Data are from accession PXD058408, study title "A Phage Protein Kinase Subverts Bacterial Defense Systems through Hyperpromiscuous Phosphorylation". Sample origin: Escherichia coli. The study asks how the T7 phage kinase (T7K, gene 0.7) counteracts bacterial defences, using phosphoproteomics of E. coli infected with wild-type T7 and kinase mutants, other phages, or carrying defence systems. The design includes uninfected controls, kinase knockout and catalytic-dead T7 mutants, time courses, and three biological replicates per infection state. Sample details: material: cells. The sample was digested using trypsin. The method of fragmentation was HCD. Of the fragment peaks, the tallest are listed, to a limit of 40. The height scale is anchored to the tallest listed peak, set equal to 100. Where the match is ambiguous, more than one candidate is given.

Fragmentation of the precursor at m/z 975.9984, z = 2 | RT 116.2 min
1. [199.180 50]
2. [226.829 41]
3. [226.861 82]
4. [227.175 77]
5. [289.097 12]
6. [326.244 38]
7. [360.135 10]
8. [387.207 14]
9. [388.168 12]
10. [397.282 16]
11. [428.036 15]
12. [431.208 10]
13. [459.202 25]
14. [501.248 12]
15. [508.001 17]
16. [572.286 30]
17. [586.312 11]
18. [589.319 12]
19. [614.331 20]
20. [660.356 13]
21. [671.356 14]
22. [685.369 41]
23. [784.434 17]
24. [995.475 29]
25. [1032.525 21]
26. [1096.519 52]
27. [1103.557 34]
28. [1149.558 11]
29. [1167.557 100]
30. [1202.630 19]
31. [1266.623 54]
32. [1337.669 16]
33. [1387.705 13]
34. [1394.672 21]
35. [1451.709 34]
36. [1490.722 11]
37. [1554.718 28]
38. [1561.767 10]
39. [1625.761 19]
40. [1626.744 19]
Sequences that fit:
1) IIVACGGAVATSTM[Oxidation]AAEEIK - 99%
Elemental formula: C82H143N21O29S2; Share of listed intensity explained: 75%; Protein's organism: Escherichia coli; Observed mass: 1949.982 Da; Residues the ladder does not order: S12-M14, A16-K20
Interpreted peaks:
y5 589.319
y6 660.356
y9 995.475
y10 1096.519
y11 1167.557
y12 1266.623
y13 1337.669
y14 1394.672
y15 1451.709
y16 1554.718
y17 1625.761
b2 227.175
b3 326.244
b4 397.282
b7 614.331
b8 685.369
b9 784.434
y4-NH3 501.248
y5-NH3 572.286
y10-CH4SO 1032.525
y11-CH4SO 1103.557
y11-H2O 1149.558
y12-CH4SO 1202.630
y15-CH4SO 1387.705
y16-CH4SO 1490.722
a2 199.180
internal ACGG 289.097
internal IVAC 387.207